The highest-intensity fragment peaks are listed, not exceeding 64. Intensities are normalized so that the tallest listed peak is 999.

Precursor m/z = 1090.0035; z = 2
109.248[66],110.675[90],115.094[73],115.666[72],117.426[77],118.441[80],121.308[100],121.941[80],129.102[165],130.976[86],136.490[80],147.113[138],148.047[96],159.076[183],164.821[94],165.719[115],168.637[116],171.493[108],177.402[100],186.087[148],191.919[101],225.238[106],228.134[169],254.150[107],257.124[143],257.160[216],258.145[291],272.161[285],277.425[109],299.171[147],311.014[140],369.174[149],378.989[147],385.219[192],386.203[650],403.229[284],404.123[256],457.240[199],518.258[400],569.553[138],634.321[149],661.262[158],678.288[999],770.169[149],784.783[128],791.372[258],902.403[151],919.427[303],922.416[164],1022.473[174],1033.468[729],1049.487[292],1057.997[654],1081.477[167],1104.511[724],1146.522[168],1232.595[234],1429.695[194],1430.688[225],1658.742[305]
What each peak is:
y1-H2O 129.102
y1 147.113
b2 159.076
internal NA 186.087
internal LN 228.134
b3-H2O 254.150
internal QQ 257.124
y2-H2O 257.160
y2-NH3 258.145
b3 272.161
internal ALN 299.171
b4-NH3 369.174
y3-H2O 385.219
b4 386.203
y3 403.229
internal C(cam)DQ 404.123
b5 457.240
y4 518.258
y5-NH3 661.262
y5 678.288
y6 791.372
y7-NH3 902.403
y7 919.427
y8 1033.468
parent-CH4SO++ 1057.997
parent-NH3++ 1081.477
y9 1104.511
b11 1146.522
y10 1232.595
Proposed peptides:
#1 SALNANDM(ox)NKANQLC(cam)DQQK | strong
PTMs: oxidation on M8 and carbamidomethylation on C15
Elemental formula: C85H143N29O34S2
Calculated monoisotopic mass: 2177.9794 Da
Error: +6.0 ppm
Share of listed intensity explained: 69%
Observed mass: 2177.992 Da
Order not shown by the fragments: S1-A2, N6-N9

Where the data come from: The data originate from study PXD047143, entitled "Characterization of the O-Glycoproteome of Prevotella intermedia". Source organism: Prevotella intermedia ATCC 25611 = DSM 20706. Peptides were generated by digestion with trypsin. Source instrument: Orbitrap Fusion Lumos.